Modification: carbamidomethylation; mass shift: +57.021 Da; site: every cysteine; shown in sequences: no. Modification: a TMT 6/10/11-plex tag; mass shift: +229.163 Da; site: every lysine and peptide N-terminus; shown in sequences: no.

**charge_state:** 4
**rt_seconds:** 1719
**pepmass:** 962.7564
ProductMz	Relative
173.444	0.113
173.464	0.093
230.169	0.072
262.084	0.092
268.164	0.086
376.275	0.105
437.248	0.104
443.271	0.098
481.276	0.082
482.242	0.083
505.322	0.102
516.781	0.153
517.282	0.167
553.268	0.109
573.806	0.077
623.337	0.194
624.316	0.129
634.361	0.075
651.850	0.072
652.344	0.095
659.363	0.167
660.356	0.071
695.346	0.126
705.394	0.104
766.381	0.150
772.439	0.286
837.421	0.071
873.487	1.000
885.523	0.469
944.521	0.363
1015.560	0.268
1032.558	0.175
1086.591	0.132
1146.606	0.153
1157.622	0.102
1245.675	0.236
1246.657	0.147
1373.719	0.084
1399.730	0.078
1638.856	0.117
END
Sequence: NVTDLIM[Oxidation]NVGAGGGGGAPVAAAAPAAGGGAAAAAPAAEEK
Assignment confidence: 90%
Modifications: oxidation on M7 | Elemental formula: C158[13C]8H273N45[15N]2O55S | Calculated mass: 3846.9940 Da | Share of listed intensity explained: 70% | Bond coverage: 18 of 39 | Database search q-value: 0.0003
Annotation:
230.169  cleaved tag
262.084  internal M[Oxidation]N
268.164  internal APV
376.275  y1
437.248  y6++
481.276  internal PVAAAA
505.322  y2
634.361  y3
659.363  b4
705.394  y4
772.439  b5
873.487  y6
885.523  b6
944.521  y7
1015.560  y8
1032.558  b7
1086.591  y9
1146.606  b8
1157.622  y10
1245.675  b9
1373.719  b11
1399.730  y14
1638.856  y17

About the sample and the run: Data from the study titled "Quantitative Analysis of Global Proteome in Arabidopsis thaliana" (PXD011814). Organism of origin: Arabidopsis thaliana. Conditions of this sample: material: seedling. Cleavage enzyme: trypsin. For these measurements the instrument was Q Exactive and fragmentation was done by HCD.